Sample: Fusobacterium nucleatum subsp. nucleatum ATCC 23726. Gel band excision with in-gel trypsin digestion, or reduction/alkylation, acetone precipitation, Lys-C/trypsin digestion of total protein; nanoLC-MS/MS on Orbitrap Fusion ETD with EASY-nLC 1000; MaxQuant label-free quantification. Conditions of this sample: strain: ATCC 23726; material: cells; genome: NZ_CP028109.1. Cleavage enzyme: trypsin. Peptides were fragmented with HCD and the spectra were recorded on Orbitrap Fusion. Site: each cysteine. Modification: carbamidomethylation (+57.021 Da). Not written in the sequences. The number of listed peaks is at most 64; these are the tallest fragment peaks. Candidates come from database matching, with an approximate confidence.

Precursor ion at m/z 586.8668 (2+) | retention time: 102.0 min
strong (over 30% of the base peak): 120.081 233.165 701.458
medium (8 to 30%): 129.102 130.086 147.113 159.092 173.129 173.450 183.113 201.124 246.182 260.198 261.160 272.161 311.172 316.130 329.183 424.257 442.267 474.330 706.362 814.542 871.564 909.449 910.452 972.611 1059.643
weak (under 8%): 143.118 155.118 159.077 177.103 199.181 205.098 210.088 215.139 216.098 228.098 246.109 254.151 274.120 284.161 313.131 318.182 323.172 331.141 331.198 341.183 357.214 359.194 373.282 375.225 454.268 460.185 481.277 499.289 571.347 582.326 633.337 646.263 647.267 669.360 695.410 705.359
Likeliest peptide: ISTGLLNTILK
Probability correct: 99%
Calculated monoisotopic mass: 1171.7176 Da
Explained intensity: 45%
Cleavages seen: 9 of 10
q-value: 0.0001
Protein: GTPase Der (der, Q8RGV7)
Position in protein: 356-366
Protein's organism: Fusobacterium nucleatum
Precursor neutral mass: 1171.719 Da
Order not shown by the fragments: L6-N7
Annotation:
129.10,y1-H2O
130.09,y1-NH3
147.11,y1
173.13,a2
183.11,b2-H2O
201.12,b2
228.10,int STG-H2O
246.11,int STG
254.15,int TGL-H2O
260.20,y2
272.16,int TGL
284.16,b3-H2O
311.17,int LNT-H2O
329.18,int LNT
331.20,a4
341.18,b4-H2O
359.19,b4
373.28,y3
442.27,int LLNT
454.27,b5-H2O
474.33,y4
571.35,y5-NH3
701.46,y6
814.54,y7
871.56,y8
972.61,y9
1059.64,y10
Probably mixed in: FIGFGSWEVK, charge 2, m/z 585.30; its peaks: y2 246.18, b2 261.16, b3 318.18, y3 375.23, y6 705.36, y8 909.45